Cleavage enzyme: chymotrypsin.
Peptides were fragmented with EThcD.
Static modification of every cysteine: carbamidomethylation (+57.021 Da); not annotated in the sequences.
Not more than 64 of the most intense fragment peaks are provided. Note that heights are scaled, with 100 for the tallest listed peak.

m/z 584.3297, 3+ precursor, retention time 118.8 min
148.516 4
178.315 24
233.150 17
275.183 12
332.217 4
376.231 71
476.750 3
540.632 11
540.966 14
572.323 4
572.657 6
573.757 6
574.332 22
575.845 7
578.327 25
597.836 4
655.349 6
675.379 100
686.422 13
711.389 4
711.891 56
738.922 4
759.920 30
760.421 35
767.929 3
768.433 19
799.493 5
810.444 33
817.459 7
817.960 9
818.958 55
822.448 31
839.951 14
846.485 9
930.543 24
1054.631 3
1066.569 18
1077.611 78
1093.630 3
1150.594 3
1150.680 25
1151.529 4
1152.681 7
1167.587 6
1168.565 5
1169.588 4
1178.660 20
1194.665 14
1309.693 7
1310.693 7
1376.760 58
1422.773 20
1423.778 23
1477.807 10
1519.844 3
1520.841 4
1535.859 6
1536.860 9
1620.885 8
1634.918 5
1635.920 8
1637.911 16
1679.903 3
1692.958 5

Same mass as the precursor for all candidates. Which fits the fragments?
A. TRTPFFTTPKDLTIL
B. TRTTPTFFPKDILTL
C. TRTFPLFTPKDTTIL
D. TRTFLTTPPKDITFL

(B)
Ion matches (b, y, c and z): 17 for A, 26 for B, 9 for C and 9 for D.

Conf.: high
What each peak is: y2 233.150, y7 799.493, y9 1093.630, z6 686.422, z8 930.543, z9 1077.611, z10 1178.660, z12 1376.760, z13 1477.807, z14²⁺ 817.459, b8²⁺ 476.750, b13²⁺ 759.920, b14²⁺ 810.444, c2 275.183, c3 376.231, c5 574.332, c6 675.379, c7 822.448, c9 1066.569, c11 1309.693, c11²⁺ 655.349, c12 1422.773, c12²⁺ 711.891, c13 1535.859, c13²⁺ 768.433, c14²⁺ 818.958, z14+H 1634.918, prec-H2O³⁺ 578.327, b13²⁺+i 760.421, z14²⁺+i 817.960, c11+i 1310.693, c12+i 1423.778, c13+i 1536.860, z14+H+i 1635.920